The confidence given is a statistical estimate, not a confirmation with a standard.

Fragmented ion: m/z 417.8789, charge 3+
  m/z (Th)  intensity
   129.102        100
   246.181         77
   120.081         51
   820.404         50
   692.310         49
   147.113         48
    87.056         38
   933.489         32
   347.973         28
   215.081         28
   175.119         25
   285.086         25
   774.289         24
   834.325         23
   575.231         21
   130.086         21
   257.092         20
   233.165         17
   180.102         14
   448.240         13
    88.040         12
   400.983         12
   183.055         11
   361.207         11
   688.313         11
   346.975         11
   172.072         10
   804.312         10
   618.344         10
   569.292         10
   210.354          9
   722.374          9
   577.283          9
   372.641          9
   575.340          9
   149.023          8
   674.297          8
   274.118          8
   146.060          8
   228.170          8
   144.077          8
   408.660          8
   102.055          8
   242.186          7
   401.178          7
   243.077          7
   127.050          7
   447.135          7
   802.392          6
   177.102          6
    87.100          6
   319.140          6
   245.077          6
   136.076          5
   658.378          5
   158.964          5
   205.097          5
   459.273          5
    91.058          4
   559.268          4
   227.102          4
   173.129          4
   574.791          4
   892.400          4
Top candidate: NGFIKDESDVK
Estimated confidence: near certain, 99%
Molecular formula: C54H86N14O20; Calculated monoisotopic mass: 1250.6143 Da; Bond coverage: 10 of 10; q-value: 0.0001; From protein: Exosortase/archaeosortase family protein (NCAV_0569, A0A2K5AQ47); Location: 547-557; Species: Candidatus Nitrosocaldus; Precursor neutral mass: 1250.615 Da; Stretches of unproven order: none
Annotated peaks:
129.10	y(1)-H2O+
246.18	y(2)+
120.08	imm F
820.40	y(7)+
692.31	y(6)+
147.11	y(1)+
87.06	a(1)+
933.49	y(8)+
130.09	y(1)-NH3+
448.24	y(4)+
88.04	imm D
361.21	y(3)+
172.07	b(2)+
569.29	y(10)++
577.28	y(5)+
674.30	y(6)-H2O+
228.17	y(2)-H2O+
144.08	a(2)+
102.06	imm E
242.19	IK internal
447.14	DESD internal
802.39	y(7)-H2O+
177.10	GF-CO internal
319.14	b(3)+
245.08	DE internal
205.10	GF internal
559.27	y(5)-H2O+

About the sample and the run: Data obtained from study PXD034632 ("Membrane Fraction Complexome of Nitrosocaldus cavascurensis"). The sample was obtained from Candidatus Nitrosocaldus cavascurensis. Sample conditions: material: cell membrane fraction; medium: freshwater medium with 1 mM ammonium chloride and 1 mM pyruvate; setting: bioreactor batch culture at 68 °C, pH 7.0; extract: n-dodecyl-beta-D-maltoside solubilized membrane proteins, blue-native PAGE gel bands. Protease: trypsin. Note that the instrument was Q Exactive HF. Note that fragments of known charge are reported as if singly charged.